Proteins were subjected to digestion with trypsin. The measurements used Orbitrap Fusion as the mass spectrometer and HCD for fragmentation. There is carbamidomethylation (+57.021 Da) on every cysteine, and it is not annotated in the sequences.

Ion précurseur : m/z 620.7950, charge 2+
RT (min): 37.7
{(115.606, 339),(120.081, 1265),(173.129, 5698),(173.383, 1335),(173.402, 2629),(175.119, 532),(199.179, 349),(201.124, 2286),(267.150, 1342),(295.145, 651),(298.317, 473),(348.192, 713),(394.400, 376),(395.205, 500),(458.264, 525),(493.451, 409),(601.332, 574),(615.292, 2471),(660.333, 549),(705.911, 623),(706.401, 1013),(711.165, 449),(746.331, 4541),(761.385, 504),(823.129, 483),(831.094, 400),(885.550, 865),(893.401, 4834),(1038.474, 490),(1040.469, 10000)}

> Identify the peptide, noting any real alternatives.
TVFFMGYGYR
How sure: firm, 99%

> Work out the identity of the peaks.
imm(F) (120.08), a2 (173.13), y1 (175.12), b2 (201.12), int(FF-28) (267.15), int(FF) (295.15), b3 (348.19), y3 (395.21), y5 (615.29), y6 (746.33), y7 (893.40), y8 (1040.47)

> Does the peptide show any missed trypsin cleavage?
Zero.

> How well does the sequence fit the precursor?
Since the calculated m/z is 620.7946, the error works out to +0.6 ppm.

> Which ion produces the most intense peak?
m/z 1040.469 = y8; the last 8 residues (FFMGYGYR), charge 1+.

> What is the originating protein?
Aspartyl/asparaginyl beta-hydroxylase (FEAC_21390, A0A0D8FS92), residues 114 to 123.